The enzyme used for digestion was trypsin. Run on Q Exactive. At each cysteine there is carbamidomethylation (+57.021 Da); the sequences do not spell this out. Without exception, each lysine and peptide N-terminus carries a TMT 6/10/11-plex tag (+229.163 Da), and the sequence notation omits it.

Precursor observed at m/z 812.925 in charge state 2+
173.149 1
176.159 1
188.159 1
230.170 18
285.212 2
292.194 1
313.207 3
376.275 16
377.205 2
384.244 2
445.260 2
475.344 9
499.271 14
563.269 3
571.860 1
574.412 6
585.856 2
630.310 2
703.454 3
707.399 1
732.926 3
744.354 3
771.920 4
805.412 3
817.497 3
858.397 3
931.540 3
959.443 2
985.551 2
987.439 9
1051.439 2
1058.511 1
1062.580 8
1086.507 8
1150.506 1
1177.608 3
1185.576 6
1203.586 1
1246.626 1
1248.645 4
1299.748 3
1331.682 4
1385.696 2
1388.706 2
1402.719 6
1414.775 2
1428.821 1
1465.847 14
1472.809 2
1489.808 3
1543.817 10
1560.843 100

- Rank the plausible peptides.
  M[+15.9949]ADMNNEVVK
Assignment confidence: 0.99

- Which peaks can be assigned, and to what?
  tag ion at 230.170 | y1 at 376.275 | b1 at 377.205 | b2-CH4SO at 384.244 | y2 at 475.344 | b3-CH4SO at 499.271 | b3 at 563.269 | y3 at 574.412 | b4-CH4SO at 630.310 | y4 at 703.454 | b5-CH4SO at 744.354 | y5 at 817.497 | b6-CH4SO at 858.397 | y6 at 931.540 | b7-CH4SO at 987.439 | b7 at 1051.439 | y7 at 1062.580 | b8-CH4SO at 1086.507 | b8 at 1150.506 | y8 at 1177.608 | b9-CH4SO at 1185.576 | y9 at 1248.645

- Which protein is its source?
  Cell cycle protein GpsB (gpsB, Q99U42), residues 45 to 54.

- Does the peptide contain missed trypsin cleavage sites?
  No, none.

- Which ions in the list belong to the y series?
  y1, y2, y3, y4, y5, y6, y7, y8 and y9.